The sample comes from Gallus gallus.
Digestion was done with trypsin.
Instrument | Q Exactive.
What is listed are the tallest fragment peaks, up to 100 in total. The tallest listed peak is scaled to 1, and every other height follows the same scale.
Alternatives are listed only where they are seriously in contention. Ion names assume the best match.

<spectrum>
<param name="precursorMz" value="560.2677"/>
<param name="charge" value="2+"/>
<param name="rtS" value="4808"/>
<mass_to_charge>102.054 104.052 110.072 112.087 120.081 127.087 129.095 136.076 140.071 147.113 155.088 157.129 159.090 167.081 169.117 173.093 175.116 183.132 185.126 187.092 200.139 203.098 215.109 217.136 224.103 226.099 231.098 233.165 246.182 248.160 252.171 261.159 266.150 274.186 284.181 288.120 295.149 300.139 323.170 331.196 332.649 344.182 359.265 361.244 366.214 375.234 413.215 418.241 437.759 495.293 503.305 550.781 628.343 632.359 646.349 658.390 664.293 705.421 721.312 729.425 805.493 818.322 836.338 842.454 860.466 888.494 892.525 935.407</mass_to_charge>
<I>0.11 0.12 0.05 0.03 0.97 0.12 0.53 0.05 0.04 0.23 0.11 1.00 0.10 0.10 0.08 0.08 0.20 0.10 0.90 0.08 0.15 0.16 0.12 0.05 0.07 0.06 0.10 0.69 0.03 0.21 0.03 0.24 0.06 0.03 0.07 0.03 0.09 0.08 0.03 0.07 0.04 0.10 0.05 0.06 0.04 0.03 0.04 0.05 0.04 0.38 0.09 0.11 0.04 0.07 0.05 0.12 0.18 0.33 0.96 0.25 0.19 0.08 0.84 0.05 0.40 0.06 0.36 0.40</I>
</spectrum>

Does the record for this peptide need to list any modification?
Yes, as follows: methylthio (MMTS) blocking on C7.

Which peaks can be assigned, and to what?
112.087 imm. R-NH3 | 175.116 y1 | 185.126 b2 | 274.186 y2 | 332.649 y6(2+) | 418.241 y4 | 664.293 y6 | 721.312 y7 | 818.322 y8-H2O | 836.338 y8 | 935.407 y9

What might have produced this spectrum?
ALVDGPC(+45.99)SGVR
Posterior probability: 0.99
Other contenders: nothing close

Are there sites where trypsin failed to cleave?
None present.

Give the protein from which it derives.
Large ribosomal subunit protein eL14 (RPL14, A0A8V0Z4Q7), residues 45 to 55.

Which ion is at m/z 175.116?
Ion: y1. m/z: 175.116. Corresponds to the last residue (R), charge 1+.